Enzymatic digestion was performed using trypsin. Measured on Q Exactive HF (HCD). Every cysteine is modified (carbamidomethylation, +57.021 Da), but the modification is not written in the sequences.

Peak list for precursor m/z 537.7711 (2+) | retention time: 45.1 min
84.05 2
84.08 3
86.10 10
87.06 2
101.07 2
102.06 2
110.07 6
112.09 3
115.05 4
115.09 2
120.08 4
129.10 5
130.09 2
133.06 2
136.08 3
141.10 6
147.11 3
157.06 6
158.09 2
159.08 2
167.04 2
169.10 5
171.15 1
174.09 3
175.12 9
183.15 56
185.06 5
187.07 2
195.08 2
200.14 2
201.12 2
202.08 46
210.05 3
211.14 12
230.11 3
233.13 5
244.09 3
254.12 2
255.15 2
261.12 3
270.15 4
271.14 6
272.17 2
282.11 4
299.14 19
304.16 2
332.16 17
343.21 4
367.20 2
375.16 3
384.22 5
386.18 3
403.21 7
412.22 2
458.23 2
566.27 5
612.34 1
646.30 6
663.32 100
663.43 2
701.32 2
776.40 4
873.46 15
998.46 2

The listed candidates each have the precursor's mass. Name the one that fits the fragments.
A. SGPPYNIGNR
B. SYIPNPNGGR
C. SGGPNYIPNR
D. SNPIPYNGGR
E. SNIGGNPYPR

D, namely SNPIPYNGGR.

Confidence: high
Peak annotations: y1+ (175.12); y4+ (403.21); y5+ (566.27); y6+ (663.32); y6++ (332.16); y7+ (776.40); y8+ (873.46); b2+ (202.08); b3+ (299.14); b4+ (412.22); y1-NH3+ (158.09); y4-NH3+ (386.18); y6-NH3+ (646.30); b2-NH3+ (185.06); b3-NH3+ (282.11); a2+ (174.09); a3+ (271.14); a4+ (384.22); int. GG (115.05); int. PI-CO (183.15); int. PI (211.14); int. PY-CO (233.13); int. PY (261.12); int. PYN (375.16); immonium L/I (86.10); immonium N (87.06); immonium R-NH3 (112.09); immonium Y (136.08)